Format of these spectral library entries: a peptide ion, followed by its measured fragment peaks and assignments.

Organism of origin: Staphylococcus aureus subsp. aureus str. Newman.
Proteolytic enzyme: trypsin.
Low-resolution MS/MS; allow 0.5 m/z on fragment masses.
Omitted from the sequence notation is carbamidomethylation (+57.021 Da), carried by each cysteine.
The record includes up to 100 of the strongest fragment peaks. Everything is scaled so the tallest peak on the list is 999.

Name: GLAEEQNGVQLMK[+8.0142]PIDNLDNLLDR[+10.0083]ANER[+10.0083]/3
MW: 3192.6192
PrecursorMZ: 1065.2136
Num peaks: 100
333.19 88 y5(2+)
336.18 25
428.20 24 y3
439.34 24
447.32 26 y7(2+)
449.28 27
481.33 48 y4-H2O
495.38 32
499.34 31 y4
540.28 29
552.41 48
560.74 447 y9(2+)
561.43 121
564.21 32
568.44 33
593.26 54
602.52 43
618.40 33 y10(2+)
631.54 29
636.50 35
647.50 45
665.47 117 y5
693.40 50
713.63 41
722.69 44
723.52 83 y18(3+)
724.31 47
732.05 832 y12(2+)
733.05 85
781.08 66
782.38 62 b8-NH3
789.84 68
802.78 45
804.66 35
818.14 93 y21(3+)
880.47 89 b9-H2O
881.49 75
885.87 173
893.16 239
894.40 999 y15(2+)
895.17 719
898.90 218 y23(3+)
942.36 202
962.80 472 y16(2+)
963.77 112
979.16 136
985.21 274 y25(3+)
1003.12 217
1008.81 640 y26(3+)
1021.62 468
1028.22 665 y17(2+)
1039.08 979
1047.02 162
1047.72 155
1084.43 301 y18(2+)
1085.34 148
1120.75 110 y9
1121.71 176
1131.23 89
1140.14 588
1141.13 75
1148.86 515 y19(2+)
1198.51 202 y20(2+) or b22-H2O(2+)
1199.32 70
1201.91 45
1216.38 66
1218.62 68 y10-NH3
1225.97 87
1226.91 649 y21(2+)
1227.93 162
1275.15 220 y22-NH3(2+) or y22-H2O(2+)
1275.98 89
1284.03 752 y22(2+)
1284.83 117
1290.01 70
1331.04 103
1339.40 438
1340.30 73
1347.99 159 y23(2+)
1348.80 79
1353.09 59
1403.30 92 y24-H2O(2+)
1404.24 133
1406.61 46 b13
1412.66 301 y24(2+)
1413.32 128
1460.94 59
1463.06 61
1463.82 66
1469.05 66
1477.17 75
1505.72 109 b27(2+)
1512.70 48
1513.39 42
1544.91 26
1716.00 26
1732.01 113 b16
1733.06 70 b16 M+1
1789.02 33
1905.07 39
Chance of being right: 0.99

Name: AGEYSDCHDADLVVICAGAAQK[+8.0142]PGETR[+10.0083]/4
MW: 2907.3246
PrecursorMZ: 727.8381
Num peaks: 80
258.20 21 b3
285.32 13
286.28 43 y2
373.23 19
398.94 16
414.28 12
415.47 10
421.28 32 b4
422.04 48
459.85 75 y13(3+)
472.70 20
488.66 25
492.81 54 y14(3+)
517.06 143 y10(2+)
525.76 25 y15(3+)
552.25 192 y5-NH3 or y11(2+)
568.56 30
569.32 150 y5
578.42 33
611.29 73 b11(2+)
624.03 59
632.48 780 y12(2+)
653.76 112
658.77 85 b12-H2O(2+)
667.89 469 b12(2+)
688.95 999 y13(2+)
703.51 150 y20-H2O(3+)
708.61 185 b13-H2O(2+)
709.76 112
710.51 113
717.59 282 b13(2+)
738.57 439 y14(2+)
766.81 168 b14(2+)
767.54 104
787.91 406 y15(2+)
788.67 190
801.32 150 y22(3+)
823.83 121 b15(2+)
824.58 30
830.26 428 y23(3+)
830.95 45
844.41 69 y16(2+)
884.61 589 y24(3+)
885.29 97
902.45 38
903.61 40 b16(2+)
921.67 75
927.89 95
937.93 34
938.98 32
946.66 119 y26(3+)
947.32 35
978.49 25
1006.54 16
1014.77 18
1032.69 36 y10
1035.31 19
1039.57 34
1040.65 16
1076.43 15
1077.48 15
1085.66 12
1091.67 15
1094.49 10
1103.64 33 y11
1155.81 16
1171.64 12
1176.47 14
1195.66 10
1213.70 10
1221.57 44 b11
1222.64 13 b11 M+1
1264.82 18
1318.98 10
1334.76 39
1335.70 13
1433.73 37 b13
1434.83 34 b13 M+1
1456.72 10
1532.82 18
Chance of being right: 0.99

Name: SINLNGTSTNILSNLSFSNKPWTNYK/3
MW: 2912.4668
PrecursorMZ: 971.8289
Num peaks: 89
315.09 31 b3
333.38 16
342.20 19
371.29 11
379.25 16
381.94 11
400.25 31 a4
412.47 17
428.18 42 b4
429.37 11 b4 M+1
448.11 12
474.25 14
480.06 28
491.26 12
497.25 13
508.18 10
524.30 12
525.36 15
542.26 17
565.28 27
569.45 16
609.40 10
630.59 22
639.50 12
643.30 12
654.28 21
658.28 11
665.40 12
690.47 15
711.61 12
712.42 12
760.37 25
762.45 11
771.92 25 b15(2+)
774.98 16
779.98 16
794.13 25
808.63 28
820.32 23
843.63 80 y14(2+)
855.27 45
887.58 56
893.36 96
899.38 245
900.41 133
901.41 205
905.43 159 y24(3+)
948.76 67
954.41 197
956.56 49 y16(2+)
960.54 189
1013.73 107 y17(2+)
1018.47 19
1022.44 19
1037.39 20
1064.19 195 y18(2+)
1065.18 25
1088.77 30
1098.83 37
1099.76 26
1107.76 436 y19(2+)
1108.65 51
1115.67 34 b11
1151.00 35
1158.36 221 y20(2+)
1159.49 90
1177.99 103 y21-H2O(2+) or y21-NH3(2+)
1186.86 845 y21(2+)
1187.69 67
1217.53 37
1226.14 106
1235.14 353
1236.21 62
1243.91 999 y22(2+)
1244.71 34
1283.09 34
1291.72 107
1300.49 281 y23(2+)
1301.39 33
1340.50 30
1348.58 83 y24-H2O(2+) or y24-NH3(2+)
1349.33 58
1351.48 73
1357.53 200 y24(2+)
1408.61 12
1409.75 12
1412.79 10
1419.60 63
1704.98 12
Chance of being right: 0.99

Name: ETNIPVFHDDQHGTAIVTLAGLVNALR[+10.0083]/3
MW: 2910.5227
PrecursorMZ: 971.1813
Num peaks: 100
296.26 13
345.30 16
375.11 16
393.54 13
412.29 35 y8(2+)
413.37 21
423.22 14
431.29 17
466.18 24
468.38 14
483.35 18
490.26 14
524.37 22
532.37 15
537.71 20
550.49 23
556.34 18
581.86 16
582.56 17
605.71 48
623.65 34
641.91 18
652.55 21
660.25 36
670.38 21
693.60 20
695.49 67 y6
696.48 24 y6 M+1
702.82 22
711.43 61 y14(2+)
751.54 49
752.50 280 y7
753.59 70 y7 M+1
767.73 39
787.59 63
807.57 61
809.79 49
823.43 469 y8
824.56 115 y8 M+1
831.88 188 b15(2+)
832.56 107
861.91 110
870.43 57
879.68 136 b16-H2O(2+)
888.74 266 b16(2+)
929.66 103
936.60 106 y9
937.88 242 b17(2+)
938.59 202 b8
953.62 214
959.55 164
1027.02 58
1027.79 59
1036.26 274 b19-H2O(2+)
1037.67 323 y10
1045.24 107 b19(2+)
1056.48 64
1071.47 82 b20-H2O(2+)
1080.81 498 b20(2+)
1108.71 131
1109.71 57
1121.60 59
1129.86 50 y21(2+)
1136.86 150 y11
1137.91 63 y11 M+1
1138.89 83
1186.23 77
1192.84 61
1195.34 108
1215.43 68 b23(2+)
1219.26 165
1227.96 999 y23(2+)
1228.84 111
1249.89 72 y12
1251.04 86
1272.39 61 b24(2+)
1277.72 67
1301.39 97
1320.74 43 y13
1330.96 41
1341.49 53 y25(2+)
1364.62 43
1365.38 23
1417.91 20
1418.66 15
1420.97 14
1421.91 27 y14
1430.06 12
1469.97 14
1491.92 14
1500.74 32
1522.83 12
1535.00 12
1541.10 15
1598.04 14
1663.13 33
1664.13 28
1665.96 24
1690.11 13
1792.11 13
Chance of being right: 0.99